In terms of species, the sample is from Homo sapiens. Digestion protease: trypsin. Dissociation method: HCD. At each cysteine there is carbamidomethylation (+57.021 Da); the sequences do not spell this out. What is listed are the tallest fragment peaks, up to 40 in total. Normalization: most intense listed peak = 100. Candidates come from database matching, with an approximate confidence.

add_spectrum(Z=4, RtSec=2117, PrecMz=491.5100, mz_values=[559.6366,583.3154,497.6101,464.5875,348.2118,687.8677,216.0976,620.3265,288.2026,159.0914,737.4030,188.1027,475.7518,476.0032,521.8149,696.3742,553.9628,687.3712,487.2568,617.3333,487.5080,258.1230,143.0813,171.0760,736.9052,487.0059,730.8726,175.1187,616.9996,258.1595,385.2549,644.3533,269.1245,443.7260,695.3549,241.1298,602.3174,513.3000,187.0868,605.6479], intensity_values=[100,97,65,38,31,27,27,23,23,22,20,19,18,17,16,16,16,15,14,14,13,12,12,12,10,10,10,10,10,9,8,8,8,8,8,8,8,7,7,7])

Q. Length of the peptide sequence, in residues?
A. 16 residues long.

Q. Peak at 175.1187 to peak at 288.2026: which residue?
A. For a gap of 113.0839, the match is leucine or isoleucine (L/I), with residue mass 113.0841.

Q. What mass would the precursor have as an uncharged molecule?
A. With 1.00728 as the proton mass, (m/z − 1.00728) × 4 = 1962.011 Da.

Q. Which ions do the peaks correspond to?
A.
175.12,y1
288.20,y2
521.81,y8(2+)
348.21,y8(3+)
696.37,y11(2+)
464.59,y11(3+)
497.61,y12(3+)
559.64,y13(3+)
583.32,y14(3+)
617.00,y15(3+)
216.10,b2
513.30,y8-NH3(2+)
644.35,y10-NH3(2+)
687.37,y11-H2O(2+)
687.87,y11-NH3(2+)
736.91,y12-H2O(2+)
737.40,y12-NH3(2+)
269.12,b3-H2O
188.10,a2
487.01,parent-H2O(4+)
487.26,parent-NH3(4+)
258.12,int(AW)
159.09,imm W
487.51,parent-NH3(4+) iso1
617.33,y15(3+) iso1

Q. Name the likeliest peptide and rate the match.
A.
- NTAWVSFDGRKRQEIR	firm

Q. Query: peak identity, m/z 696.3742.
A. m/z 696.3742 is due to y11(2+), that is, the last 11 residues (SFDGRKRQEIR), charge 2+.